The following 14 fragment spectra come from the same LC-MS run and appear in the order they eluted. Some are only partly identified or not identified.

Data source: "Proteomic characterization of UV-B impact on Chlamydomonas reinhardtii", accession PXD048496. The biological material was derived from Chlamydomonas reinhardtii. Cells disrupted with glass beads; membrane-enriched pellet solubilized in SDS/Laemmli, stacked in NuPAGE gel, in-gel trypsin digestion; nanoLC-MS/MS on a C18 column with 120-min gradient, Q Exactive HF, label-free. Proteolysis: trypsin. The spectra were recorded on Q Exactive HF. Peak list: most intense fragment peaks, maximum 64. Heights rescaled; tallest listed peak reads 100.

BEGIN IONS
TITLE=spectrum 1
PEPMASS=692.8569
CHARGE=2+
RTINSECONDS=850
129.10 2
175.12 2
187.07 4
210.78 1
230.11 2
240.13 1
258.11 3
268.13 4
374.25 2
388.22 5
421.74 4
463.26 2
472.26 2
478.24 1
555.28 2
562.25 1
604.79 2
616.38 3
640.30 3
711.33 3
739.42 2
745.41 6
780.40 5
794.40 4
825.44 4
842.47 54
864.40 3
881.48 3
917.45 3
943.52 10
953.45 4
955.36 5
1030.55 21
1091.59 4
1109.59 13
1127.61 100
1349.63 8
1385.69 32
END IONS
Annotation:
mz,ion
1127.61,y10+
842.47,y7+
1030.55,y9+
1109.59,y10-H2O+
943.52,y8+
187.07,b2+
421.74,y7++
825.44,y7-NH3+
616.38,y5+
258.11,b3+
640.30,b7+
463.26,y8-H2O++
175.12,y1+
230.11,a3+
472.26,y8++
374.25,y3+
240.13,internal AAP
Candidates:
* (fo)-SAAPSTPELEAKR, probability 0.85
Mods: formylation on the N-terminus | Monoisotopic mass: 1383.6994 Da | Taxon: Chlamydomonas reinhardtii | Residues the ladder does not order: S1-A2, L9-E10, A11-K12

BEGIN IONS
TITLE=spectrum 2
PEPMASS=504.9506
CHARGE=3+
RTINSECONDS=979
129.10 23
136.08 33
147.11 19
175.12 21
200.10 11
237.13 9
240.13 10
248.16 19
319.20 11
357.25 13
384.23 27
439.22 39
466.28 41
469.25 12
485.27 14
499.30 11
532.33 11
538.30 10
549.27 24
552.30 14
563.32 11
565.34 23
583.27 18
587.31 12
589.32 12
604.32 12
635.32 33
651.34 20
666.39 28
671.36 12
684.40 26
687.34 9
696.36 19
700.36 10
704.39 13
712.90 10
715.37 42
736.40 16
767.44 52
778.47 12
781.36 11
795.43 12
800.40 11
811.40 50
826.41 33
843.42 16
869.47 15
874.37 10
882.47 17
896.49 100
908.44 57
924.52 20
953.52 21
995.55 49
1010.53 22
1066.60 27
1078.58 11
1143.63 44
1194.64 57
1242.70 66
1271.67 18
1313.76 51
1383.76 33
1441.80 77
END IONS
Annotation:
mz,ion
1441.80,y14+
1242.70,y11+
1194.64,b12+
1313.76,y12+
1143.63,y10+
129.10,y1-H2O+
248.16,y2+
147.11,y1+
589.32,b12-NH3++
200.10,b3+
563.32,y10-H2O++
319.20,y3+
712.90,y14-NH3++
Candidates:
* AGAAVEDRTPLLATK, probability 0.98
Mods: none | Monoisotopic mass: 1511.8308 Da | Taxon: Chlamydomonas reinhardtii | Residues the ladder does not order: G2-A3, E6-L12

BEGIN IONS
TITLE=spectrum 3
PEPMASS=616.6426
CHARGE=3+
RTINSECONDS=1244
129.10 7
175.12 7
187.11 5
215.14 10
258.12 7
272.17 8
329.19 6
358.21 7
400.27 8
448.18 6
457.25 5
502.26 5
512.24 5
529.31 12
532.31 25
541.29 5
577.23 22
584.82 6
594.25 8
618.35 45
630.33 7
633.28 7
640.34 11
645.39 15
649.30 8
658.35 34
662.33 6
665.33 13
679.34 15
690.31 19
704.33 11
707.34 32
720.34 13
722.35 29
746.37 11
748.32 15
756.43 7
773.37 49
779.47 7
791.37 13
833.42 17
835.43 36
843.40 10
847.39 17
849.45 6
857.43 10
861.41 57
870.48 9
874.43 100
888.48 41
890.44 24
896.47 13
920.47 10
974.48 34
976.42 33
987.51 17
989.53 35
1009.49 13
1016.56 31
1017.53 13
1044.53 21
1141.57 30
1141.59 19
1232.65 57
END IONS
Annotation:
mz,ion
874.43,y7+
861.41,b8+
658.35,y5+
974.48,b9+
707.34,b6+
577.23,b5-NH3+
1044.53,y9+
1141.59,y10+
690.31,b6-NH3+
833.42,a8+
987.51,y8+
679.34,a6+
529.31,y4+
640.34,y5-H2O+
843.40,b8-H2O+
594.25,b5+
272.17,y2+
400.27,y3+
175.12,y1+
Candidates:
* KGEQELPGLTDEEKPR plus a sodium ion in place of a proton (+21.982 Da), site not determined, probability 0.90
Taxon: Chlamydomonas reinhardtii

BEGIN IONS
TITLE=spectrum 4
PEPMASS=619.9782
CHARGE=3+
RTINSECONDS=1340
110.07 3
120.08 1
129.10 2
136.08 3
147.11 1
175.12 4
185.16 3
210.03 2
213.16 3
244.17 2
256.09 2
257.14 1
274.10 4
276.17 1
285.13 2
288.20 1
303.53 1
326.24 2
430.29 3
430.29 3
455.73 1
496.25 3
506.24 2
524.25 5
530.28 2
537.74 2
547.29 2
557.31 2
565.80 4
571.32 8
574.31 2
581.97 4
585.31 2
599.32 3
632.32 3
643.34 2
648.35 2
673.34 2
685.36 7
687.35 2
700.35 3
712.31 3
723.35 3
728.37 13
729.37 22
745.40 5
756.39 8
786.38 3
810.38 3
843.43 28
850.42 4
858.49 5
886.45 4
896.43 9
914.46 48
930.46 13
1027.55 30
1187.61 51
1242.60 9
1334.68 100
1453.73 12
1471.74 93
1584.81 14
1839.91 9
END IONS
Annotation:
mz,ion
1334.68,y12+
1471.74,y13+
1187.61,y11+
914.46,y8-NH3+
843.43,y15++
1584.81,y14+
728.37,y6-NH3+
1453.73,y13-H2O+
524.25,b5+
745.40,y6+
565.80,y10++
175.12,y1+
274.10,b3+
599.32,y5-NH3+
496.25,a5+
430.29,y3+
110.07,imm(H)
285.13,internal HF
585.31,y11-H2O++
256.09,b3-H2O+
530.28,y9++
120.08,imm(F)
257.14,internal HF-CO
Candidates:
* N(deam)GTLHFGAQSVEADRVR, probability 0.90
Mods: deamidation on N1 | Monoisotopic mass: 1856.9129 Da | Taxon: Chlamydomonas reinhardtii | Residues the ladder does not order: N1-G2, Q9-V11, E12-D14, R15-V16

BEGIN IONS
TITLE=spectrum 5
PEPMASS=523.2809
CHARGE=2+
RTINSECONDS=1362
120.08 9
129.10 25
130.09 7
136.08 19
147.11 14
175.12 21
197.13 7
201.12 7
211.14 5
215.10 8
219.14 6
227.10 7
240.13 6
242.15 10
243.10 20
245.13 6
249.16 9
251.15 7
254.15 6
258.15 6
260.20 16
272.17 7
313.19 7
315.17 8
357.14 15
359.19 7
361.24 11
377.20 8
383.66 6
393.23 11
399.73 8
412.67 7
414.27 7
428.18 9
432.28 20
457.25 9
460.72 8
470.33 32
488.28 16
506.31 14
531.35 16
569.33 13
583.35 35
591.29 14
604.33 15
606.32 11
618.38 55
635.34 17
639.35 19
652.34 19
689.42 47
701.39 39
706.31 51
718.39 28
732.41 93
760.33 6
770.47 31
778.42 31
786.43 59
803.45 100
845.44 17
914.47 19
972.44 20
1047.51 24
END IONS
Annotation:
mz,ion
786.43,y8-NH3+
618.38,y6+
689.42,y7+
129.10,y1-H2O+
432.28,y4+
243.10,b2+
260.20,y2+
531.35,y5+
357.14,b3+
147.11,y1+
393.23,y8-H2O++
361.24,y3+
428.18,b4+
215.10,a2+
130.09,y1-NH3+
359.19,internal SVAT
414.27,y4-H2O+
240.13,internal ASV-H2O
258.15,internal ASV
Candidates:
* (fo)-DVNASVATIK, probability 0.85
Mods: formylation on the N-terminus | Monoisotopic mass: 1044.5451 Da | Residues the ladder does not order: D1-V2

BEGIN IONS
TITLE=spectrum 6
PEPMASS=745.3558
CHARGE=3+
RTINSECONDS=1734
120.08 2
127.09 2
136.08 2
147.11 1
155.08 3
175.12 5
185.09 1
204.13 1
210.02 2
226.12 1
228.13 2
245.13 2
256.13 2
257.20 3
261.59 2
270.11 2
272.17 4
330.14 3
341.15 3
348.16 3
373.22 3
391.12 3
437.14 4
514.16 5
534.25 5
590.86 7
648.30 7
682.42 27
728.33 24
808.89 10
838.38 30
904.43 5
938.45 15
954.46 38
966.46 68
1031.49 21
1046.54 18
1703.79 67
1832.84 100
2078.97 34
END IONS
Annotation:
mz,ion
1832.84,y14+
966.46,y15++
1703.79,y13+
2078.97,y16+
728.33,b7-H2O+
175.12,y1+
155.08,b2+
127.09,a2+
136.08,imm(Y)
120.08,imm(F)
228.13,internal LN
245.13,internal PF
Candidates:
* GPFVESEHLELNEEYRER isolated at M+1, probability 0.90
Mods: none | Monoisotopic mass: 2232.0447 Da | Residues the ladder does not order: G1-P2, S6-E17

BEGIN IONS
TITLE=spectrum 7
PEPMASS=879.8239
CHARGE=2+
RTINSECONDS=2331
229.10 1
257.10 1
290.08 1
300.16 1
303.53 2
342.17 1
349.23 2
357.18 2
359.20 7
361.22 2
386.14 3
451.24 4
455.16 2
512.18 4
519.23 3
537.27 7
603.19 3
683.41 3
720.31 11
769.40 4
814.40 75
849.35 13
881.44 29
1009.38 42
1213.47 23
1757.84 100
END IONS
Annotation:
mz,ion
1009.38,y8+
1213.47,y10+
849.35,y7+
720.31,y6+
359.20,y3+
386.14,b3+
603.19,b5+
519.23,y4+
229.10,a2+
257.10,b2+
Candidates:
* C(pyrocam)IEC(cam)GFC(cam)ESNC(cam)PSR, probability 0.75

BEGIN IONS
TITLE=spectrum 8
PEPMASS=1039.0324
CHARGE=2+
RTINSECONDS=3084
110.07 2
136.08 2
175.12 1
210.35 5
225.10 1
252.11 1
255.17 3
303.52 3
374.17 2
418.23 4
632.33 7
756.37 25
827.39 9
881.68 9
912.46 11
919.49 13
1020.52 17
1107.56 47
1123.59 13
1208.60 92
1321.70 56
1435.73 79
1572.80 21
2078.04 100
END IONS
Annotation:
mz,ion
1208.60,y12+
1435.73,y14+
1321.70,y13+
1107.56,y11+
756.37,b6+
1572.80,y15+
1020.52,y10+
919.49,y9+
632.33,y6+
418.23,b3+
255.17,b2+
136.08,imm(Y)
110.07,imm(H)
252.11,internal HN
175.12,y1+
225.10,internal SH
Candidates:
* (fo)-LIYSHNLTSTSTVGAEVTR, probability 0.85
Mods: formylation on the N-terminus | Monoisotopic mass: 2076.0487 Da | Taxon: Chlamydomonas reinhardtii | Residues the ladder does not order: L1-I2, S11-V13, G14-T18

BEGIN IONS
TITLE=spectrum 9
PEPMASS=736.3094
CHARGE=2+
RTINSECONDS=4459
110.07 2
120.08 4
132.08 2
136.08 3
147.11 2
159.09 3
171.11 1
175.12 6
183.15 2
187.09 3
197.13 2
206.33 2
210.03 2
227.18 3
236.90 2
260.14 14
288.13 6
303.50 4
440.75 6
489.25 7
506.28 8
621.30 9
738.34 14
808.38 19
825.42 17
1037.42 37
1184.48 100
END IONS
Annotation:
mz,ion
1184.48,y9+
1037.42,y8+
260.14,a2+
621.30,y4+
506.28,y3+
489.25,y3-NH3+
175.12,y1+
288.13,b2+
120.08,imm(F)
159.09,imm(W)
Candidates:
* TWFDDADDW(diox)LR, probability 0.90
Mods: dioxidation on W9 | Monoisotopic mass: 1470.6052 Da | Taxon: Chlamydomonas reinhardtii | Residues the ladder does not order: T1-W2, D4-D7, W9-L10

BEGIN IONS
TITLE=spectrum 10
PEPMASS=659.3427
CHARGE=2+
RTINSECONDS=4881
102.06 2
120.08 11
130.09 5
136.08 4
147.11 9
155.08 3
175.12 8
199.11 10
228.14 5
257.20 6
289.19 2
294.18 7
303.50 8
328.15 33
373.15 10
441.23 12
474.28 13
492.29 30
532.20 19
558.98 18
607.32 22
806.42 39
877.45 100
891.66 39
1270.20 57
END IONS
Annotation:
mz,ion
877.45,y8+
806.42,y7+
328.15,b3+
492.29,y4+
607.32,y5+
441.23,b4+
120.08,imm(F)
199.11,b2+
175.12,y1+
102.06,imm(E)
Candidates:
* (fo)-AVELAQADGLFR, probability 0.85
Mods: formylation on the N-terminus | Monoisotopic mass: 1316.6725 Da | Taxon: Chlamydomonas reinhardtii | Residues the ladder does not order: A1-V2, Q6-A7, G9-F11

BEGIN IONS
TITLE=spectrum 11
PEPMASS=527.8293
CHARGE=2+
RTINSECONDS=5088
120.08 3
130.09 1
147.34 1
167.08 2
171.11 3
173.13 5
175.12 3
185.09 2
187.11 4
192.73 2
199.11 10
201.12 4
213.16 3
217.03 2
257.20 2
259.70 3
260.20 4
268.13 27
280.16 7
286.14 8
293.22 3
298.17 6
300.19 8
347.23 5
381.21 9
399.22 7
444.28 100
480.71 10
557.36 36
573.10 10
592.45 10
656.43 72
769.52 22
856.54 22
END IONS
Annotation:
mz,ion
444.28,y4+
656.43,y6+
557.36,y5+
268.13,b3-H2O+
769.52,y7+
856.54,y8+
199.11,b2+
381.21,b4-H2O+
286.14,b3+
300.19,internal VSL
399.22,b4+
280.16,internal LPS-H2O
298.17,internal LPS
173.13,internal SL-CO
347.23,y3+
260.20,y2+
201.12,internal SL
187.11,internal VS
171.11,a2+
213.16,internal LV
185.09,internal PS
130.09,y1-NH3+
Candidates:
* (fo)-AVSLVLPSLK, probability 0.90
Mods: formylation on the N-terminus | Monoisotopic mass: 1053.6434 Da | Residues the ladder does not order: A1-V2, L9-K10

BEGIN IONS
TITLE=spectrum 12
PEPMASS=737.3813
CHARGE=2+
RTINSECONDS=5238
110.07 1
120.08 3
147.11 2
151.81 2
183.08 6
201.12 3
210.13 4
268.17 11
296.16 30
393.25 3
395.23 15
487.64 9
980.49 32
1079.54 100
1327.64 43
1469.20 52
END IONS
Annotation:
mz,ion
1079.54,y10+
1327.64,b13+
296.16,b3+
395.23,b4+
268.17,a3+
183.08,b2+
120.08,imm(F)
201.12,internal IS
147.11,y1+
Candidates:
* (fo)-GPLVVFANDEGISK, probability 0.35

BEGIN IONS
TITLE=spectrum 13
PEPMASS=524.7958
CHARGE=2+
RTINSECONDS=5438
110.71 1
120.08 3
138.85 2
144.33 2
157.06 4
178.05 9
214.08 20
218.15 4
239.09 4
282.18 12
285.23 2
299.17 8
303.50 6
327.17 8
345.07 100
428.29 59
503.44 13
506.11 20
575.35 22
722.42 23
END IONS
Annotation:
mz,ion
428.29,y4+
722.42,y6+
575.35,y5+
214.08,b3+
282.18,internal PLA
299.17,a4+
327.17,b4+
157.06,b2+
218.15,y2+
120.08,imm(F)
Candidates:
* (fo)-AGGIFFPLAK, probability 0.85
Mods: formylation on the N-terminus | Monoisotopic mass: 1047.5753 Da | Residues the ladder does not order: A1-G2, P7-L8, A9-K10

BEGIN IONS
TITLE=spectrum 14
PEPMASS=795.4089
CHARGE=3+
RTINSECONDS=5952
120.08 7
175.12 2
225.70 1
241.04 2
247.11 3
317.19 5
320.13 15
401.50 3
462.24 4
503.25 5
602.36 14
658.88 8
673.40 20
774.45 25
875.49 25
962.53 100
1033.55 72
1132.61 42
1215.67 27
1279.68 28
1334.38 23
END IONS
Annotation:
mz,ion
962.53,y10+
1033.55,y11+
1132.61,y12+
1279.68,y13+
1215.67,y13-CH4SO+
875.49,y9+
774.45,y8+
673.40,y7+
320.13,b3+
602.36,y6+
120.08,imm(F)
317.19,y3+
247.11,internal M(ox)V
175.12,y1+
Candidates:
* DGFIGSSTNLIM(ox)VASTTATLAAAR, probability 0.90
Mods: oxidation on M12 | Monoisotopic mass: 2383.2053 Da | Taxon: Chlamydomonas reinhardtii | Residues the ladder does not order: D1-F3, I4-I11, T19-A21